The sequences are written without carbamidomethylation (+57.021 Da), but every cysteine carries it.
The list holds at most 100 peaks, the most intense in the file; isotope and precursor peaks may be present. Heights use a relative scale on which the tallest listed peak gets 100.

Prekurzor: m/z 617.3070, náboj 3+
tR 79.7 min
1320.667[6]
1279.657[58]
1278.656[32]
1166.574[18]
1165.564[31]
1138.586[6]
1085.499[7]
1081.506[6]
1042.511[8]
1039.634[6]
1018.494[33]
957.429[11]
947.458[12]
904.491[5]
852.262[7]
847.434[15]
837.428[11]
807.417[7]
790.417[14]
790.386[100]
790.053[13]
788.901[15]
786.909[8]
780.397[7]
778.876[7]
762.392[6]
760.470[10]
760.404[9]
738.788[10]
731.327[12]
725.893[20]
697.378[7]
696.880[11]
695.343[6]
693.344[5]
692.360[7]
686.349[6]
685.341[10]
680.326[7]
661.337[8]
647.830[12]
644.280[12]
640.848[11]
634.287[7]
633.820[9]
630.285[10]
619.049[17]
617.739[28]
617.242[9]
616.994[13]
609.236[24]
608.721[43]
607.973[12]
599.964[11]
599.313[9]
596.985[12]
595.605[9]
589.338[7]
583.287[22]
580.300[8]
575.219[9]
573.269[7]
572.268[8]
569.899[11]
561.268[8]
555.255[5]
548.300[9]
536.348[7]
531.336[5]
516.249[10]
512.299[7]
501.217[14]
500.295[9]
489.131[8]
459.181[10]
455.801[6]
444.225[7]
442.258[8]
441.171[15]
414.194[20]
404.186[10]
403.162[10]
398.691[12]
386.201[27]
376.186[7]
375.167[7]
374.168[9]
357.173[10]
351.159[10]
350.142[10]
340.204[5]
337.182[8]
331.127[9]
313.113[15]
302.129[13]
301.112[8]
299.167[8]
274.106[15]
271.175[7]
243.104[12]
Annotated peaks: 274.106 -> b3+, 313.113 -> b4-H2O+, 331.127 -> b4+, 376.186 -> int. LFD, 441.171 -> b6-H2O+, 459.181 -> b6+, 572.268 -> b7+, 583.287 -> y9++, 644.280 -> int. PHDFF, 647.830 -> b13++, 685.341 -> b8+, 686.349 -> b8+ M+1, 693.344 -> y5+, 760.404 -> y13++, 778.876 -> b15++, 780.397 -> y14-NH3++, 788.901 -> y14++, 790.386 -> y6+, 837.428 -> y15-H2O++, 947.458 -> b10+, 1018.494 -> y8+, 1042.511 -> b11-H2O+, 1165.564 -> y9+, 1166.574 -> y9+ M+1, 1278.656 -> y10+
Interpretation: TGDGAGILFDIPHDFFK
Assignment confidence: 99%
Not ruled out: -
Mods: none
Monoisotopic mass: 1848.9046 Da
Precursor mass error: -3.0 ppm
Matched intensity: 34%
Bonds covered: 11 of 16
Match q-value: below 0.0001
Precursor neutral mass: 1848.899 Da
Order not fixed by the main ion series: T1-D3, A5-G6, D14-F15, F16-K17

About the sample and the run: Derived from Flavobacterium johnsoniae. The study asks what the TamA-like lipoprotein TamL does in the Bacteroidota Flavobacterium johnsoniae, using an IPTG-controlled TamL depletion strain. Cells were grown with IPTG (TamL expressed) or without it (TamL depleted), and outer membrane fractions and outer membrane vesicles were compared by label-free proteomics, with lipidomics and pull-downs as further analyses. The sample: medium: CYE medium. Cleavage enzyme: trypsin. Acquired on timsTOF Pro.